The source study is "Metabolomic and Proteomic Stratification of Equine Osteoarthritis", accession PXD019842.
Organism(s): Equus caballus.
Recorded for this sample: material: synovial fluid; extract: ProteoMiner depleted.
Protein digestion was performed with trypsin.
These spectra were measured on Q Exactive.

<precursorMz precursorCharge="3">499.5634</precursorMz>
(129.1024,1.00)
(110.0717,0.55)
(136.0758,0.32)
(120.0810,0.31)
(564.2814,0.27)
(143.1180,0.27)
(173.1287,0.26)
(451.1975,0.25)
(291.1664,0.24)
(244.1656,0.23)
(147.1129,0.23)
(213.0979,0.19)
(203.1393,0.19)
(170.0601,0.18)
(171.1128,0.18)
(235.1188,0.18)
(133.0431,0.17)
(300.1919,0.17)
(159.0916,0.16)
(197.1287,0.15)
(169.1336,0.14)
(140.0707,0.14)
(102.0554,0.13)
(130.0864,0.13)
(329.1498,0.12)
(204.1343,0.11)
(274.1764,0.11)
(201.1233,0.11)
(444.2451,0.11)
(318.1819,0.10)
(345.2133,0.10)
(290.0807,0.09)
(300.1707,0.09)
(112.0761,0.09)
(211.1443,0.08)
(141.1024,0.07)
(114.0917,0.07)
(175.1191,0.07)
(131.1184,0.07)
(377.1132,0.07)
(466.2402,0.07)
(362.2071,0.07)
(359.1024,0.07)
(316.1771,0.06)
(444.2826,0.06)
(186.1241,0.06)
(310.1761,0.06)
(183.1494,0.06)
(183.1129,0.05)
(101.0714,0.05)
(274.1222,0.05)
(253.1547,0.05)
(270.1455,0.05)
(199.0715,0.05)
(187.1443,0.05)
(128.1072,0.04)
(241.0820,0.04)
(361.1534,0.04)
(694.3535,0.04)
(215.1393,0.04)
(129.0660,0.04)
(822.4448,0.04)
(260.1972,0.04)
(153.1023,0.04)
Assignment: SLC[Carbamidomethyl]ESADGILC[Carbamidomethyl]SGK, probability 0.99
Modified residues: carbamidomethylation on C3 and carbamidomethylation on C11
Intensity explained: 35%
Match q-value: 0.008
Organism: Equus caballus
Matched peaks:
(129.1024,1.00) [y1-H2O]
(110.0717,0.55) [unassigned]
(136.0758,0.32) [unassigned]
(120.0810,0.31) [unassigned]
(564.2814,0.27) [y5]
(143.1180,0.27) [unassigned]
(173.1287,0.26) [a2]
(451.1975,0.25) [y4]
(291.1664,0.24) [y3]
(244.1656,0.23) [unassigned]
(147.1129,0.23) [y1]
(213.0979,0.19) [unassigned]
(203.1393,0.19) [unassigned]
(170.0601,0.18) [unassigned]
(171.1128,0.18) [unassigned]
(235.1188,0.18) [unassigned]
(133.0431,0.17) [Imm-C(cam)]
(300.1919,0.17) [unassigned]
(159.0916,0.16) [unassigned]
(197.1287,0.15) [unassigned]
(169.1336,0.14) [unassigned]
(140.0707,0.14) [unassigned]
(102.0554,0.13) [Imm-E]
(130.0864,0.13) [y1-NH3]
(329.1498,0.12) [unassigned]
(204.1343,0.11) [y2]
(274.1764,0.11) [unassigned]
(201.1233,0.11) [b2]
(444.2451,0.11) [unassigned]
(318.1819,0.10) [unassigned]
(345.2133,0.10) [unassigned]
(290.0807,0.09) [unassigned]
(300.1707,0.09) [unassigned]
(112.0761,0.09) [unassigned]
(211.1443,0.08) [unassigned]
(141.1024,0.07) [unassigned]
(114.0917,0.07) [unassigned]
(175.1191,0.07) [unassigned]
(131.1184,0.07) [unassigned]
(377.1132,0.07) [unassigned]
(466.2402,0.07) [unassigned]
(362.2071,0.07) [unassigned]
(359.1024,0.07) [unassigned]
(316.1771,0.06) [unassigned]
(444.2826,0.06) [unassigned]
(186.1241,0.06) [y2-H2O]
(310.1761,0.06) [unassigned]
(183.1494,0.06) [unassigned]
(183.1129,0.05) [b2-H2O]
(101.0714,0.05) [unassigned]
(274.1222,0.05) [unassigned]
(253.1547,0.05) [unassigned]
(270.1455,0.05) [unassigned]
(199.0715,0.05) [unassigned]
(187.1443,0.05) [unassigned]
(128.1072,0.04) [unassigned]
(241.0820,0.04) [unassigned]
(361.1534,0.04) [b3]
(694.3535,0.04) [unassigned]
(215.1393,0.04) [unassigned]
(129.0660,0.04) [unassigned]
(822.4448,0.04) [unassigned]
(260.1972,0.04) [unassigned]
(153.1023,0.04) [unassigned]